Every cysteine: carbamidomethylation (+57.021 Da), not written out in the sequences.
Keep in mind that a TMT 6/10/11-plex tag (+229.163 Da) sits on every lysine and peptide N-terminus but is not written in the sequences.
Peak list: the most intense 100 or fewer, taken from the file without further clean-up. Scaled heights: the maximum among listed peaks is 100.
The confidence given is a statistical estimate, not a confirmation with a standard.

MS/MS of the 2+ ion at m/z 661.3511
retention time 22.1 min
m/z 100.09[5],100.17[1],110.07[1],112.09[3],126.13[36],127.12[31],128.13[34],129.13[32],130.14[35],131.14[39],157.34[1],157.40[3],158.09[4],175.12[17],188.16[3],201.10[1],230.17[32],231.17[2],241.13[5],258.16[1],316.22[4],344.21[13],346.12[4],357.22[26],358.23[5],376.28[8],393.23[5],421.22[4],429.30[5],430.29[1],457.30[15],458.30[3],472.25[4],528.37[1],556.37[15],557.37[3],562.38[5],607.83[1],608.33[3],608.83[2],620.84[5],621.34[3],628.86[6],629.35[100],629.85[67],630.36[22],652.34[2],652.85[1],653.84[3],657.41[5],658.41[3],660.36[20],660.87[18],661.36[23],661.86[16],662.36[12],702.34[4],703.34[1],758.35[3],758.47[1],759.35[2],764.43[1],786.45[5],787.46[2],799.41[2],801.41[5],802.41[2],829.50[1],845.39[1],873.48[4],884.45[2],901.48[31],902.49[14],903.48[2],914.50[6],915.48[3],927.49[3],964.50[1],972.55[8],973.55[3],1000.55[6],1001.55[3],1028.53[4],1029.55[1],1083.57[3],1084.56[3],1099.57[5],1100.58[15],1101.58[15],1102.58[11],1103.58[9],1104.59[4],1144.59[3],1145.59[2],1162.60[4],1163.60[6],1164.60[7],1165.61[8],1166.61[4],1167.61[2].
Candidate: NLVTEDVM[+15.9949]R
Assignment confidence: confident
Not ruled out: nothing close
Modified residues: oxidation on M8
Theoretical neutral mass: 1320.6910 Da
Matched intensity: 69%
Protein: Glucose-6-phosphate isomerase (GPI, P06744)
Organism: Homo sapiens
Order taken from the database: none
Fragment assignments: 175.12 -> y1 | 421.22 -> y3 | 344.21 -> b1 | 457.30 -> b2 | 556.37 -> b3 | 657.41 -> b4 | 786.45 -> b5 | 901.48 -> b6 | 1000.55 -> b7 | 158.09 -> y1-NH3 | 258.16 -> y2-CH4SO | 357.22 -> y3-CH4SO | 472.25 -> y4-CH4SO | 702.34 -> y6-CH4SO | 801.41 -> y7-CH4SO | 914.50 -> y8-CH4SO | 884.45 -> b6-NH3 | 316.22 -> a1 | 429.30 -> a2 | 528.37 -> a3 | 873.48 -> a6 | 972.55 -> a7 | 629.35 -> p-CH4SO++ | 652.34 -> p-H2O++ | 346.12 -> internal TED | 112.09 -> R-NH3 immonium | 230.17 -> tag ion | 126.13 -> reporter | 127.12 -> reporter | 128.13 -> reporter | 129.13 -> reporter | 130.14 -> reporter | 131.14 -> reporter | 231.17 -> tag ion M+1 | 358.23 -> y3-CH4SO M+1 | 458.30 -> b2 M+1 | 557.37 -> b3 M+1 | 629.85 -> p-CH4SO++ M+1 | 630.36 -> p-CH4SO++ M+2 | 652.85 -> p-H2O++ M+1 | 703.34 -> y6-CH4SO M+1 | 787.46 -> b5 M+1 | 802.41 -> y7-CH4SO M+1 | 902.49 -> b6 M+1

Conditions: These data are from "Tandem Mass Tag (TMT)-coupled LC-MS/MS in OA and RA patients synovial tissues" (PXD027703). The sample analysed here came from Homo sapiens. Quantitative proteomics comparing synovial tissue from rheumatoid arthritis and osteoarthritis patients undergoing joint replacement. Patient samples were pooled into three groups per disease, TMT-labelled, combined into one multiplex and fractionated by high pH reversed phase; each run is one fraction of the mixed sample. Recorded for this sample: run type: fraction series; material: synovial tissue; mixed groups: rheumatoid arthritis pools and osteoarthritis pools; extract: high pH reversed-phase peptide fraction. Protease: trypsin. Spectra were recorded on Q Exactive using HCD fragmentation.